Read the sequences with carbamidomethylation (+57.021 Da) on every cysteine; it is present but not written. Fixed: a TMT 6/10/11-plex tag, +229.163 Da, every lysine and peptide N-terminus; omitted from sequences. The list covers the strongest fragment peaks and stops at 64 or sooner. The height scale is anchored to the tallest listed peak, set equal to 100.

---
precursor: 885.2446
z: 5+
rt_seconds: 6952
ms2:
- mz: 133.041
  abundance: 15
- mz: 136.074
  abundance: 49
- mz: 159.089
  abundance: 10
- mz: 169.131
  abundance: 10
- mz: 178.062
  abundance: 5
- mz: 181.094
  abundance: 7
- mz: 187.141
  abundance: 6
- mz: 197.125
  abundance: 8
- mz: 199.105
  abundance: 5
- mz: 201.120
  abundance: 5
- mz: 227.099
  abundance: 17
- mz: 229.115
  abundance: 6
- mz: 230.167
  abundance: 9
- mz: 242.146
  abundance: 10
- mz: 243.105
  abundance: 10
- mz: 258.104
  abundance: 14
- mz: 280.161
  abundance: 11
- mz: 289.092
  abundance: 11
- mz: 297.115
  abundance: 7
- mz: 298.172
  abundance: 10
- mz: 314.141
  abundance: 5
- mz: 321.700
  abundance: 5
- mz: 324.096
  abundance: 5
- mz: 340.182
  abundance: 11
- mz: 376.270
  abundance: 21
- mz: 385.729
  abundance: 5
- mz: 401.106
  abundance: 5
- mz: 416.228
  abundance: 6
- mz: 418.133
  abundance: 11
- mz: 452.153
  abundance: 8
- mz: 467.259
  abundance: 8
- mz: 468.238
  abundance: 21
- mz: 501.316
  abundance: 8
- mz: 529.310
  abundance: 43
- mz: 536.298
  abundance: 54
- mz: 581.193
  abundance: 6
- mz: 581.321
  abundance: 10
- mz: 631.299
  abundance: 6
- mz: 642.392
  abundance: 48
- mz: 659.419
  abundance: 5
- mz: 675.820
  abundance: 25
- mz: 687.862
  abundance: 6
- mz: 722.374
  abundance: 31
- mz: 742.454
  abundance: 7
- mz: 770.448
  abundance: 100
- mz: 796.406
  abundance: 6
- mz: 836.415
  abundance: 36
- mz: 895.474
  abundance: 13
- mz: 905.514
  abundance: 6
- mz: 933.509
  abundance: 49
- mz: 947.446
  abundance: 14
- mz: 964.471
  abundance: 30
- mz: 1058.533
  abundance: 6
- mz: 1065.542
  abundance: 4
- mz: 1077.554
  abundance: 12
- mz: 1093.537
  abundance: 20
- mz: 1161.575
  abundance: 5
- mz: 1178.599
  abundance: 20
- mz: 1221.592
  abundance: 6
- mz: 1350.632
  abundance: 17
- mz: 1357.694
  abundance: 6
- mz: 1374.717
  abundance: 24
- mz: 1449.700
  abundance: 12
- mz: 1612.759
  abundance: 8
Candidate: EGILQYCQEVYPELQITNVVEANQPVTIQNWCK
Match probability: 0.99
Calculated monoisotopic mass: 4421.2441 Da; Precursor error: -13.0 ppm; Share of listed intensity explained: 89%; Source protein: Amyloid-beta precursor protein (App, P12023); Neutral mass: 4421.187 Da; Order not fixed by the main ion series: E1-G2, P12-Q24, P25-V26
Ions assigned: 770.448: b5; 536.298: y2; 933.509: b6; 136.074: imm(Y); 642.392: b4; 529.310: b3; 836.415: y4; 722.374: y3; 964.471: y5; 1374.717: y9; 468.238: PELQ internal; 376.270: y1; 1178.599: y7; 1093.537: b7; 227.099: PE internal; 1350.632: b9; 133.041: imm(C(cam)); 947.446: y5-NH3; 258.104: QE internal; 1449.700: b10; 1077.554: y6; 289.092: CQ internal; 280.161: PVT-H2O internal; 418.133: CQE internal; 340.182: PEL internal; 298.172: PVT internal; 242.146: LQ internal; 159.089: imm(W); 581.321: PELQI internal; 169.131: PV-CO internal; 243.105: NQ internal; 230.167: whole tag; 197.125: PV internal; 452.153: QYC internal; 1612.759: b11; 501.316: a3; 742.454: a5; 581.193: YCQE internal; 905.514: a6; 229.115: EV internal; 1221.592: b8; 1357.694: y9-NH3; 416.228: b2; 687.862: y9²⁺; 314.141: ANQ internal; 201.120: VT internal; 1161.575: y7-NH3; 324.096: YC internal; 199.105: PE-CO internal; 1065.542: a7

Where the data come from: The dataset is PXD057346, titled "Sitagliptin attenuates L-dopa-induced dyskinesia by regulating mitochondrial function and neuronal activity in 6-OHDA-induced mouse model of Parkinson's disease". Material from Mus musculus was analysed. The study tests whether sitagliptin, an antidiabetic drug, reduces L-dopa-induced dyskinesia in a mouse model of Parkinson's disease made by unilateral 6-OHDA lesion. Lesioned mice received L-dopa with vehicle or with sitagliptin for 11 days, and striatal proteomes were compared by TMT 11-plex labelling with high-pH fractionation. Experimental condition: run type: fraction series; material: striatum; mixed conditions: vehicle + L-dopa and sitagliptin + L-dopa; fraction: fraction 05. The sample was digested using trypsin. Note that the data were acquired on Orbitrap Exploris 240 with HCD fragmentation.